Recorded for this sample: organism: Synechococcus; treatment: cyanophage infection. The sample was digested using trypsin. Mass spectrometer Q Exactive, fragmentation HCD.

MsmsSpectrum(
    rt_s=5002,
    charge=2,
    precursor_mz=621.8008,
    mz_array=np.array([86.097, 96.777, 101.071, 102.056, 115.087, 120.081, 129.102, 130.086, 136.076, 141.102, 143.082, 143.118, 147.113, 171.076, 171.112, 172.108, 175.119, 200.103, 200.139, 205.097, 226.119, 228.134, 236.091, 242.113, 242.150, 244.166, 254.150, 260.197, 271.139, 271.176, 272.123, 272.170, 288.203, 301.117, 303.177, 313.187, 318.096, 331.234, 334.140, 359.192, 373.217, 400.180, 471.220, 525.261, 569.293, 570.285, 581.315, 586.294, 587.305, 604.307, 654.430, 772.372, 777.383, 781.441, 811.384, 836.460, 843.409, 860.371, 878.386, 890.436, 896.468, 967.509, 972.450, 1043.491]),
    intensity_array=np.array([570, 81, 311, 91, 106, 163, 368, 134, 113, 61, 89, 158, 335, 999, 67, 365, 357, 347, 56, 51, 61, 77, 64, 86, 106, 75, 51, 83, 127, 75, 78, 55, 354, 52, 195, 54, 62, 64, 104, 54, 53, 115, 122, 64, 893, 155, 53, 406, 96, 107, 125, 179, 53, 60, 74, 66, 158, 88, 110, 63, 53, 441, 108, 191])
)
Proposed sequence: (cam)-AAAEAWPADQR, 0.35
Precursor neutral mass: 1241.587 Da
Annotated peaks: {"175.12": "y1", "303.18": "y2", "586.29": "y5", "772.37": "y6", "843.41": "y7", "972.45": "y8", "1043.49": "y9", "200.10": "b2", "271.14": "b3", "400.18": "b4", "471.22": "b5", "101.07": "a1", "172.11": "a2", "272.12": "int(AAE)", "102.06": "imm(E)"}